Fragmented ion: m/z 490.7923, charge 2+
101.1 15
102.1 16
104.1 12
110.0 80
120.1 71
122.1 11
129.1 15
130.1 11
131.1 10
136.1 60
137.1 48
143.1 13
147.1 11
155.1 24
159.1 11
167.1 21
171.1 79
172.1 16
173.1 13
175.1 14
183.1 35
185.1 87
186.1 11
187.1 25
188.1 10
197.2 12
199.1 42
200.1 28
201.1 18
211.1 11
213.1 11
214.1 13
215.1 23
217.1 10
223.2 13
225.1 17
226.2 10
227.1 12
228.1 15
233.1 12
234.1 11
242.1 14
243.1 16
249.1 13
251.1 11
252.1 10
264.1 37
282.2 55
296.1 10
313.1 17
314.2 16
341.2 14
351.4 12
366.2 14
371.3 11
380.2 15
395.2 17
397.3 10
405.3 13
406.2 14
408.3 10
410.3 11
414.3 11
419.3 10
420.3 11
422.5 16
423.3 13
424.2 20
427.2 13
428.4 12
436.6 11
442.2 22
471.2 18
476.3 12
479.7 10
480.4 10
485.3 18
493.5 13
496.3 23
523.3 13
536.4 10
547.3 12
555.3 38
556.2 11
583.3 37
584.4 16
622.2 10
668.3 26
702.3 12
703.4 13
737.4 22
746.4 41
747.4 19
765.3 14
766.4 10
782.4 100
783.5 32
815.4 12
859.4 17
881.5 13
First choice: VVNLLQER[+10.0083] (very high, 99%)
Modifications: a heavy SILAC label on R8
Theoretical neutral mass: 979.5690 Da
Share of listed intensity explained: 26%
Species: Homo sapiens
Neutral mass: 979.570 Da
Interpreted peaks: 185.1 [y1+], 442.2 [y3+], 555.3 [y4+], 668.3 [y5+], 782.4 [y6+], 881.5 [y7+], 199.1 [b2+], 313.1 [b3+], 167.1 [y1-H2O+], 424.2 [y3-H2O+], 408.3 [b4-H2O+], 171.1 [a2+], 296.1 [b3-NH3+ or y2-H2O+], 556.2 [y4+ 13C], 783.5 [y6+ 13C]

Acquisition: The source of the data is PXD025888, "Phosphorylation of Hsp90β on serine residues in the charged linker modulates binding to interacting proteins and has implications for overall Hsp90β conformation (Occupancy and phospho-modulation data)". Sampled organism(s): Homo sapiens. Tandem mass spectra were obtained on Orbitrap Fusion. Low-resolution MS/MS; allow 0.5 m/z on fragment masses.